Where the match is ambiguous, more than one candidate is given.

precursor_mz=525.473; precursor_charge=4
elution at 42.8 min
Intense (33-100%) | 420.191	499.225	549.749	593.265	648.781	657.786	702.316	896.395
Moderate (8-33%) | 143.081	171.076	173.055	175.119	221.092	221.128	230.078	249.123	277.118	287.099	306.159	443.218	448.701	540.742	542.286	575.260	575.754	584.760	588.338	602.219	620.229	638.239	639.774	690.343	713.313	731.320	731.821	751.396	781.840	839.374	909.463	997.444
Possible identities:
#1 YGDGGSTFQ[+0.9840]STTGHC[+57.0215]VHMR 99%
Mods: deamidation on Q9 and carbamidomethylation on C15
Elemental formula: C86H127N27O31S2
Theoretical neutral mass: 2097.8633 Da
Backbone bonds with an ion: 14 of 18
Measured neutral mass: 2097.863 Da
Residues the ladder does not order: Y1-G2, D3-S6
Fragment annotation: 173.055 = internal GD; 175.119 = y1; 221.092 = b2; 221.128 = internal TF-CO; 230.078 = internal GDG; 249.123 = internal TF; 277.118 = internal FQ[+0.9840]; 287.099 = internal GDGG; 306.159 = y2; 420.191 = y6++; 443.218 = y3; 448.701 = y7++; 499.225 = y8++; 540.742 = y9-H2O++; 542.286 = y4; 549.749 = y9++; 593.265 = y10++; 620.229 = b7-H2O; 638.239 = b7; 648.781 = y11-H2O++; 657.786 = y11++; 702.316 = y5; 731.320 = y12++; 731.821 = y12++ isotope; 781.840 = y13++; 839.374 = y6; 896.395 = y7; 997.444 = y8

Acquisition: Organism of origin: Homo sapiens. Recorded for this sample: strain: NB4; material: cells; medium: RPMI-1640; method: label-free nanoLC-MS/MS, Q Exactive, Top10 HCD. Enzyme: trypsin. The data were collected using HCD fragmentation.